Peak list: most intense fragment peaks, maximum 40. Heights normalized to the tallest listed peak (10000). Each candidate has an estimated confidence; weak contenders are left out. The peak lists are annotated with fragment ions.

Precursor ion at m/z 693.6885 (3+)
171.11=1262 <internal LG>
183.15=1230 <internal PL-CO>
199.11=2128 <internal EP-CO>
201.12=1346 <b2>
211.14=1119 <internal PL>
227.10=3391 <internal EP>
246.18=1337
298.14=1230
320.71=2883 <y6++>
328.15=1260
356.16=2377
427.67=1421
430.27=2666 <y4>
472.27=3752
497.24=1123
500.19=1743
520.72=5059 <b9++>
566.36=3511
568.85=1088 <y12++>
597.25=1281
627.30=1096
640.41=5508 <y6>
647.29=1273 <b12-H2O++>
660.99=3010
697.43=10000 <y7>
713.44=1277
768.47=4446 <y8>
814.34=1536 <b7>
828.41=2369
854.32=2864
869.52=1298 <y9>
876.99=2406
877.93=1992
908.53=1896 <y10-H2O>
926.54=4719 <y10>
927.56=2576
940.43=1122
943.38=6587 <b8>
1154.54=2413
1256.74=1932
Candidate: ISMSHEEEPLGTAGPLALAR
Estimated confidence: very strong, 99%
Formula: C89H147N25O30S
Calculated monoisotopic mass: 2078.0466 Da
Mass error: -1.4 ppm
Matched intensity: 59%
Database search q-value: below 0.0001
Source protein: Mannose-1-phosphate guanylyltransferase catalytic subunit beta (Gmppb, A0A9J7FWS1)
Position in protein: 108-127
Species: Cricetulus griseus

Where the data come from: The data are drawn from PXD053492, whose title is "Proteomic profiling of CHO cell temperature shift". The analysed material came from Cricetulus griseus. The proteins had been digested by trypsin. These are HCD spectra acquired on Orbitrap Eclipse.